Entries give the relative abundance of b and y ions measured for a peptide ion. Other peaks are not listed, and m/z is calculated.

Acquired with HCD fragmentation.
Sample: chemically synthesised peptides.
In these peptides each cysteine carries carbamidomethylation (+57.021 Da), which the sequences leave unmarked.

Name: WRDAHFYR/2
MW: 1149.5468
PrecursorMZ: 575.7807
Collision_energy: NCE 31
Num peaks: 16
175.119 100 y1
333.659 11 b5 2+
338.182 16 y2
343.188 25 b2
407.193 31 b6 2+
458.215 41 b3
482.741 16 y7 2+
485.251 21 y3
488.725 19 b7 2+
529.252 8 b4
622.310 19 y4
666.311 41 b5
693.347 64 y5
808.374 82 y6
813.379 28 b6
976.442 44 b7

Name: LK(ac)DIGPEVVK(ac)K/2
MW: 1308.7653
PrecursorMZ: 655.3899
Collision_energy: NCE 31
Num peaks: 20
147.113 7 y1
284.197 53 b2
317.218 38 y2
371.229 5 y6 2+
399.224 78 b3
416.287 22 y3
512.308 7 b4
515.355 12 y4
569.329 5 b5
598.848 9 y10 2+
644.398 2 y5
741.451 34 y6
795.425 2 b7
798.472 85 y7
894.493 3 b8
911.556 34 y8
993.562 2 b9
1026.583 100 y9
1163.667 2 b10
1196.688 4 y10

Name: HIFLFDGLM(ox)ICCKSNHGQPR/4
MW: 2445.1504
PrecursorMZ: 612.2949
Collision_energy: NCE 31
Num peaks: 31
175.119 23 y1
251.150 61 b2
272.172 33 y2
297.659 15 y5 2+
387.203 22 b6 2+
398.219 21 b3
400.230 7 y3
457.252 54 y4
462.244 6 y8 2+
472.255 5 b8 2+
501.892 30 y12 3+
511.303 47 b4
542.259 33 y9 2+
558.594 4 y14 3+
594.311 31 y5
622.275 100 y10 2+
645.959 8 y16 3+
658.371 16 b5
678.817 92 y11 2+
708.354 19 y6
732.676 6 y18 3+
752.334 71 y12 2+
773.398 14 b6
795.386 26 y7
830.420 94 b7
837.387 19 y14 2+
894.901 27 y15 2+
923.481 12 y8
943.504 28 b8
968.435 25 y16 2+
1083.511 7 y9

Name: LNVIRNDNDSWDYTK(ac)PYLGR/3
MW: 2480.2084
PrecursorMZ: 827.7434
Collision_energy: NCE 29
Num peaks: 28
175.119 3 y1
228.134 17 b2
232.140 9 y2
303.174 5 y5 2+
327.203 5 b3
345.224 5 y3
388.227 7 y6 2+
508.288 5 y4
520.282 1 y8 2+
527.767 2 b9 2+
571.283 2 b10 2+
605.341 100 y5
721.837 7 b12 2+
775.446 22 y6
825.458 2 b7
876.494 31 y7
939.501 4 b8
1021.472 2 y16 2+
1039.557 19 y8
1054.528 12 b9
1078.014 2 y17 2+
1127.548 4 y18 2+
1141.560 15 b10
1154.584 23 y9
1327.639 4 b11
1340.663 2 y10
1442.666 11 b12
1706.777 5 b14

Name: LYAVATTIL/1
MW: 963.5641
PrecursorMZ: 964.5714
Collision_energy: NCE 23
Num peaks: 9
245.186 9 y2
277.155 7 b2
348.192 25 b3
518.297 74 b5
617.387 21 y6
619.345 60 b6
688.424 12 y7
720.393 77 b7
833.477 100 b8

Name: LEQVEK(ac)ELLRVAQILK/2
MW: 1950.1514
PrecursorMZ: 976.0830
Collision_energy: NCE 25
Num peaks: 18
260.197 20 y2
371.193 7 b3
373.281 9 y3
501.340 14 y4
640.864 13 b10 2+
671.445 7 y6
690.398 27 b11 2+
725.917 27 b12 2+
789.946 100 b13 2+
846.488 78 b14 2+
855.020 26 y14 2+
1053.714 8 y9
1280.721 12 b10
1352.862 8 y11
1379.789 12 b11
1450.826 30 b12
1578.885 22 b13
1691.969 9 b14

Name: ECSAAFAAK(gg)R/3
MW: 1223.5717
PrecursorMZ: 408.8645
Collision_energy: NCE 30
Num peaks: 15
175.119 20 y1
244.651 4 y3 2+
280.169 8 y4 2+
290.081 7 b2
353.703 8 y5 2+
377.113 3 b3
417.257 24 y2
448.150 6 b4
488.294 78 y3
519.187 15 b5
559.331 100 y4
666.255 4 b6
706.399 29 y5
777.437 15 y6
848.474 3 y7

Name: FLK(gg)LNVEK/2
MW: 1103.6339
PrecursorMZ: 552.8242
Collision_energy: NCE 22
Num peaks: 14
147.113 17 y1
261.160 43 b2
276.155 14 y2
375.224 5 y3
422.748 31 y6 2+
479.290 27 y7 2+
489.267 20 y4
503.298 41 b3
602.351 53 y5
616.382 9 b4
829.493 11 b6
844.489 100 y6
957.573 6 y7
958.536 17 b7

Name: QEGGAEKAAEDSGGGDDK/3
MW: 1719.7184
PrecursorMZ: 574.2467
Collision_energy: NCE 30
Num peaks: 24
147.113 12 y1
258.108 13 b2
262.140 46 y2
274.619 4 y6 2+
315.130 8 b3
318.135 7 y7 2+
375.649 2 y8 2+
434.188 7 y4
491.210 23 y5
548.231 56 y6
572.231 2 b6
575.255 15 y12 2+
635.263 50 y7
639.776 10 y13 2+
675.294 11 y14 2+
703.805 14 y15 2+
730.300 1 b16 2+
732.316 100 y16 2+
750.290 54 y8
796.837 16 y17 2+
879.333 28 y9
950.370 30 y10
1021.407 25 y11
1149.502 4 y12